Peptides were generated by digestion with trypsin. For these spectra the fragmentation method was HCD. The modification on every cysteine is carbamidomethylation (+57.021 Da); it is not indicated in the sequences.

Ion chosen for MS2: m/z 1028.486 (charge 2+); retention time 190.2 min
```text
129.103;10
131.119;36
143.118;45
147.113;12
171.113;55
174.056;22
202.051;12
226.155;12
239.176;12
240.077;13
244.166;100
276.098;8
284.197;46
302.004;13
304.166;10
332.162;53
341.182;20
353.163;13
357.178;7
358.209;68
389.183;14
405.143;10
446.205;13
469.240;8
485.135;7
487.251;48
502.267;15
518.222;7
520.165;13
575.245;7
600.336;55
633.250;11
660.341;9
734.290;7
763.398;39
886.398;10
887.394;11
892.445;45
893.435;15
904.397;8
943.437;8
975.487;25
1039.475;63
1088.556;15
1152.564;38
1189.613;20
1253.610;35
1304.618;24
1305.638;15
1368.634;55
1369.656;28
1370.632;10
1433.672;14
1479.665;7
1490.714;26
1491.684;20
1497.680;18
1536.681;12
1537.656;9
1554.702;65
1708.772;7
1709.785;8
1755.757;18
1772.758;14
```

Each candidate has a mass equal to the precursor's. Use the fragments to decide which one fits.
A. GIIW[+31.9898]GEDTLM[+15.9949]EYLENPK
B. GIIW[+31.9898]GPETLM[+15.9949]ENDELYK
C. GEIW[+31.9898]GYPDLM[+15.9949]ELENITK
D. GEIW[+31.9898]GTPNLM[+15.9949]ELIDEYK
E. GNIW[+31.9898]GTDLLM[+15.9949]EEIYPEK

Option A: GIIW[+31.9898]GEDTLM[+15.9949]EYLENPK. Matches (b and y ions) = 18 for A, 8 for B, 3 for C, 4 for D and 2 for E.

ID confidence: 90%
Annotated peaks:
129.103 → y1-H2O
143.118 → a2
147.113 → y1
171.113 → b2
226.155 → y2-H2O
244.166 → y2
276.098 → int. W[+31.9898]G
284.197 → b3
304.166 → int. IW[+31.9898]-CO
332.162 → int. IW[+31.9898]
341.182 → y3-NH3
357.178 → int. LEN
358.209 → y3
389.183 → int. IW[+31.9898]G
405.143 → int. W[+31.9898]GE
469.240 → y4-H2O
487.251 → y4
502.267 → b4
518.222 → int. IW[+31.9898]GE
520.165 → int. W[+31.9898]GED
600.336 → y5
763.398 → y6
886.398 → b8-H2O
887.394 → b8-H2O iso1
892.445 → y7
943.437 → y15²⁺
1039.475 → y8
1152.564 → y9
1189.613 → y10-CH4SO
1253.610 → y10
1368.634 → y11
1479.665 → y12-H2O
1497.680 → y12
1536.681 → y13-H2O
1554.702 → y13
1708.772 → y14-CH4SO
1709.785 → y14-CH4SO iso1
1755.757 → y14-NH3
1772.758 → y14